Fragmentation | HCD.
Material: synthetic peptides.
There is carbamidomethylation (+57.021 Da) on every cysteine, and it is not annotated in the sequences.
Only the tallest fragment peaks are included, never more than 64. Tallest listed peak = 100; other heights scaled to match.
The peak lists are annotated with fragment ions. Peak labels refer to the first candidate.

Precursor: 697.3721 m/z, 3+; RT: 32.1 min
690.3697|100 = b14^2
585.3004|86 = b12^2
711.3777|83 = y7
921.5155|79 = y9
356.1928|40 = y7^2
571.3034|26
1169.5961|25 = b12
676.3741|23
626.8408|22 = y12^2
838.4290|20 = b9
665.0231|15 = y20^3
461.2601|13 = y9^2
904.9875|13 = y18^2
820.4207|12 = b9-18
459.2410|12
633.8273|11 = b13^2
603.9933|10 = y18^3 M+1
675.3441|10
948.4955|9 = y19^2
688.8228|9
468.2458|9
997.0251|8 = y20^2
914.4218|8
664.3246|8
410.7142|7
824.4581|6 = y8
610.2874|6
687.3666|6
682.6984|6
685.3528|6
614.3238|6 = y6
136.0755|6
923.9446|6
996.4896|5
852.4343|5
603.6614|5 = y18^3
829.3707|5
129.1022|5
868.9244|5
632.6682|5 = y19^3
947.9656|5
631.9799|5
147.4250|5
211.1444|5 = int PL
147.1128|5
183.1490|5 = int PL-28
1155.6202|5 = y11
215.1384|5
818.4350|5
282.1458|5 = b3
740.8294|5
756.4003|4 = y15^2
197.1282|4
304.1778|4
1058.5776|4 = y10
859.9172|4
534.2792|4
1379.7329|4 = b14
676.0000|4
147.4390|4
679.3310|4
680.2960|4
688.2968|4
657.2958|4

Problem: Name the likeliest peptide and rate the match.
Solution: PPSPSLGTTPPHPLPPTGSPR (near certain, 99%)